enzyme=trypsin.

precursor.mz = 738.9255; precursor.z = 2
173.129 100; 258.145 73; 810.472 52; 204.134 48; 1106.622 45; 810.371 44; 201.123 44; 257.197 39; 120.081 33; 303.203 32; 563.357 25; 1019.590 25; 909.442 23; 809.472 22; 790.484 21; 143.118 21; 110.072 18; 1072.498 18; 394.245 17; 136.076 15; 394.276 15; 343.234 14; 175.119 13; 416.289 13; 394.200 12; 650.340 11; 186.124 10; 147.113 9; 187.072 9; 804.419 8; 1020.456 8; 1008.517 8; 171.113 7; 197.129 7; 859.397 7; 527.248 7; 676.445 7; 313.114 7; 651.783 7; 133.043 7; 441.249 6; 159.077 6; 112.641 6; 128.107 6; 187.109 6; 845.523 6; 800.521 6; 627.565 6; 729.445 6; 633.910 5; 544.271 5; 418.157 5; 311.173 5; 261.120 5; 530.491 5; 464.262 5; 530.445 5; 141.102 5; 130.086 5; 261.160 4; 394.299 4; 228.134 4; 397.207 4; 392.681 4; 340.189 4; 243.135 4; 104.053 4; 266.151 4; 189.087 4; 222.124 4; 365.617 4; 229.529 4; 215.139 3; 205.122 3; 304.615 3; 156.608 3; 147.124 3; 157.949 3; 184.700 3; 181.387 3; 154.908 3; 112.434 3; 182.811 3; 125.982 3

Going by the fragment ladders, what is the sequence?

Precursor (2+) at m/z 738.9255: neutral mass 1475.836 Da.

y ladder as read from the C-terminus, with water plus a proton (19.018) as the base:
y1 147.113: +128.095 = K
y2 204.134: +57.021 = G
y3 303.203: +99.069 = V
y4 416.289: +113.086 = L/I
y5 563.357: +147.068 = F
y6 676.445: +113.088 = L/I
y7 790.484: +114.039 = N
y9 1019.590: +229.106 = perhaps Q + T (order unknown)
y10 1106.622: +87.032 = S
Mass difference, last y ion to MH+: 370.22 = residues not identified by this step

Stepping through the b ions from the N-terminus, beginning from a proton (1.007):
b2 201.123: +200.116 = perhaps L/I + S, or T + V (order unknown)
b3 258.145: +57.022 = G

Given the precursor mass, the b ion at 258.145 and the y ion at 1106.622 break bonds that are 113.08 apart: L/I

Combined: (200.116 Da)GLS(229.106 Da)NLFLVGK. These steps give only the mass of each gap. L is written for L/I.

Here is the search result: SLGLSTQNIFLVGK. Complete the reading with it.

- SL: calculated 200.116, observed 200.116
- TQ: calculated 229.106, observed 229.106
Peptide mass: 1475.835 Da (calculated).

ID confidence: 99%
Annotation: 147.11 -> y1, 204.13 -> y2, 303.20 -> y3, 416.29 -> y4, 563.36 -> y5, 676.45 -> y6, 790.48 -> y7, 1019.59 -> y9, 1106.62 -> y10, 201.12 -> b2, 258.15 -> b3, 130.09 -> y1-17, 186.12 -> y2-18, 187.11 -> y2-17, 173.13 -> a2, 143.12 -> int(LG-28), 171.11 -> int(LG), 189.09 -> int(ST), 228.13 -> int(NI), 261.16 -> int(IF), 120.08 -> immonium F